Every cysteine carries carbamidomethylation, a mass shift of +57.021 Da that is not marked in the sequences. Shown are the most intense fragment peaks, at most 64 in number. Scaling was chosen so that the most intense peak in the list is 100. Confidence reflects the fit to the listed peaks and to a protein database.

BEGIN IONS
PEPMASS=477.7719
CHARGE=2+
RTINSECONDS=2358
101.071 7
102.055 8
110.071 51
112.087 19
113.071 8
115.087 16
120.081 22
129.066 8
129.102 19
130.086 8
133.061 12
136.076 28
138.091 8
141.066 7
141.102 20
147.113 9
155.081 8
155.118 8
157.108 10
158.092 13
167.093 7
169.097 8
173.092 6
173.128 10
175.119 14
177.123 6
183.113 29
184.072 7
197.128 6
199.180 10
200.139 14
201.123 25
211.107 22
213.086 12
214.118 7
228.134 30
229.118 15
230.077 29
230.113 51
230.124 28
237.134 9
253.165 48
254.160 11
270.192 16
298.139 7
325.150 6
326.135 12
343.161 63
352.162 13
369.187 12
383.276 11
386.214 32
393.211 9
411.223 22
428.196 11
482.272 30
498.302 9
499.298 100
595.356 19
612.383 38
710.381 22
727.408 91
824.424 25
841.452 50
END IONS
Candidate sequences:
* INDIIRPN 99%
Mods: none
Formula: C41H71N13O13
Calculated mass: 953.5294 Da
Precursor mass error: -0.2 ppm
Matched intensity: 60%
Bond coverage: 7 of 7
Taxon: Brugia malayi
Observed mass: 953.529 Da
Specificity: one end was not made by the enzyme
Residues the ladder does not order: none
Peak assignments: R-NH3 immonium = 112.087, y1 = 133.061, a2 = 200.139, internal DI-CO = 201.123, b2-NH3 = 211.107, y2-NH3 = 213.086, b2 = 228.134, internal DI = 229.118, internal ND = 230.077, y2 = 230.113, internal RP = 254.160, internal IR = 270.192, b3-H2O = 325.150, b3-NH3 = 326.135, b3 = 343.161, y3-NH3 = 369.187, internal IIR = 383.276, y3 = 386.214, y4-NH3 = 482.272, internal DIIR = 498.302, y4 = 499.298, y5-NH3 = 595.356, y5 = 612.383, y6-NH3 = 710.381, y6 = 727.408, y7-NH3 = 824.424, y7 = 841.452

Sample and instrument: Sample from Brugia malayi. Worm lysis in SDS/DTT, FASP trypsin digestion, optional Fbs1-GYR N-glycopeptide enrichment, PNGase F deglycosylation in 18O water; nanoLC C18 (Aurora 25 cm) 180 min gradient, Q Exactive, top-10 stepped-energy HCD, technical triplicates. Sample conditions: material: microfilariae; time: microfilariae; treatment: PNGase F deglycosylation in 18O water; extract: total tryptic peptides (no enrichment). Digestion of the proteins employed trypsin. Fragmentation by HCD; spectra measured on Q Exactive.